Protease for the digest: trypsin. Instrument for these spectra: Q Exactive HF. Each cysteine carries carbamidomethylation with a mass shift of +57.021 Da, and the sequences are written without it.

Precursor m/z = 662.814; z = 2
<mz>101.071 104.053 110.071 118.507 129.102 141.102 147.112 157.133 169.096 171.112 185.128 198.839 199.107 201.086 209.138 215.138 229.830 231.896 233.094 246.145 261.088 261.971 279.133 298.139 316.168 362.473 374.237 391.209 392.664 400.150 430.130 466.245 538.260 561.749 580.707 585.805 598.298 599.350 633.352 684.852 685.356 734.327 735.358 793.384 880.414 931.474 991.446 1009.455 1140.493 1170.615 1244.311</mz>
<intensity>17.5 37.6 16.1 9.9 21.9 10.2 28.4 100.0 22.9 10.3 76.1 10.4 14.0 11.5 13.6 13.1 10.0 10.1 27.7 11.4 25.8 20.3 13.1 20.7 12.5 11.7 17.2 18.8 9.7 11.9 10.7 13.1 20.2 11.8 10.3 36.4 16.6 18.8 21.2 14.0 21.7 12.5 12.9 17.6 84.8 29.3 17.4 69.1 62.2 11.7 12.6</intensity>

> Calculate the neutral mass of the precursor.
1323.613 Da. Working: subtract the proton mass 1.00728 from the m/z, then multiply by 2.

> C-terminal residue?
Residue: lysine (K).

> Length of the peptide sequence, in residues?
12 residues.

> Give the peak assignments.
y1 (147.112); y3 (374.237); y6 (633.352); y7 (793.384); y8 (880.414); y9 (1009.455); y10 (1140.493); b2 (185.128); b3 (316.168); y1-H2O (129.102); y9-H2O (991.446); y10-H2O²⁺ (561.749); a2 (157.133); internal ME-CO (233.094); internal ME (261.088); M immonium (104.053)

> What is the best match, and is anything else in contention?
  AIMESCATSNLK | very high

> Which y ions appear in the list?
y1, y3, y6, y7, y8, y9 and y10.

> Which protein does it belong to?
10-formyltetrahydrofolate dehydrogenase (LOC116305890, A0A6P8IXC6, Actinia tenebrosa), residues 681 to 692.

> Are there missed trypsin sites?
It has none.

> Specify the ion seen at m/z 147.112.
Peak m/z 147.112 -> y1: the last residue (K), charge 1+.